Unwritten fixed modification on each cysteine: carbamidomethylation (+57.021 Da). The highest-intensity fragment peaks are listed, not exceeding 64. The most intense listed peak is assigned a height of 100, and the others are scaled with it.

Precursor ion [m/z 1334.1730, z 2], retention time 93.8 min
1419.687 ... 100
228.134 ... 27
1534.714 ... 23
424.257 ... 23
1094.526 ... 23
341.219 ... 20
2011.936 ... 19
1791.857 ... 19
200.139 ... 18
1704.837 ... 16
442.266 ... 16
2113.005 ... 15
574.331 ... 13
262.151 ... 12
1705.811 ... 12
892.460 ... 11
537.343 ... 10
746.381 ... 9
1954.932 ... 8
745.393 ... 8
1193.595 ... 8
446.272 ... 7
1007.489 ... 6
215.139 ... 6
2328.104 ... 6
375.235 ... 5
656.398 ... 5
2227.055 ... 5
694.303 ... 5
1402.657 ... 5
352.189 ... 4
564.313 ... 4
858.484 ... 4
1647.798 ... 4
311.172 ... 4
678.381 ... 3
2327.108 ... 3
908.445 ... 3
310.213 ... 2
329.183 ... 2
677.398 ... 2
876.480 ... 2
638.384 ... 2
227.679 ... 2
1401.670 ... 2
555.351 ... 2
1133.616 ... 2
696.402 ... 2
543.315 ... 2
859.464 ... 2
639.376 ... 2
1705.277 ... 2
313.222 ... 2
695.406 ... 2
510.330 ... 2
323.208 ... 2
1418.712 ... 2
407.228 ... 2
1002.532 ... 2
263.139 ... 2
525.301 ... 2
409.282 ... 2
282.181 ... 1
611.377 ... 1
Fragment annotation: y2+ (262.151) | y3+ (375.235) | y4+ (446.272) | y5+ (574.331) | y7+ (745.393) | y8+ (892.460) | y9+ (1007.489) | y10+ (1094.526) | y11+ (1193.595) | y13+ (1419.687) | y14+ (1534.714) | y15+ (1647.798) | y17+ (1791.857) | y18+ (1954.932) | y19+ (2011.936) | y20+ (2113.005) | y22+ (2327.108) | b2+ (228.134) | b3+ (341.219) | b4+ (442.266) | b5+ (555.351) | b6+ (656.398) | b8+ (876.480) | b11+ (1133.616) | y13-H2O+ (1401.670) | y13-NH3+ (1402.657) | b3-H2O+ (323.208) | b4-H2O+ (424.257) | b5-H2O+ (537.343) | b6-H2O+ (638.384) | b6-NH3+ (639.376) | b7-H2O+ (695.406) | b8-NH3+ (859.464) | b10-H2O+ (1002.532) | a2+ (200.139) | a3+ (313.222) | int. IT (215.139) | y22+ 13C (2328.104)
Best candidate: NLITLTGYSGLDPEVSN[+0.9840]FGNQAISR
Reliability: 90%
Lower-ranked matches: NLITLTGYSGLDPEVSNFGN[+0.9840]QAISR, 5%
Mods: deamidation on N17 | Monoisotopic mass: 2666.3188 Da | Explained intensity: 82% | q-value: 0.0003 | From protein: TonB-dependent receptor (MXAN_4746, Q1D365) | Protein positions: 911-935 | Protein's organism: Myxococcus xanthus | Stretches of unproven order: N1-L2, S9-G10, P13-E14, G19-N20, S24-R25

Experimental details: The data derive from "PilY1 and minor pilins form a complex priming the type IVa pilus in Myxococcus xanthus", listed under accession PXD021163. The material is from Myxococcus xanthus DK 1622. Experimental condition: strain: DK1622 derivative. Enzyme used for proteolysis: trypsin. Spectra from Q Exactive.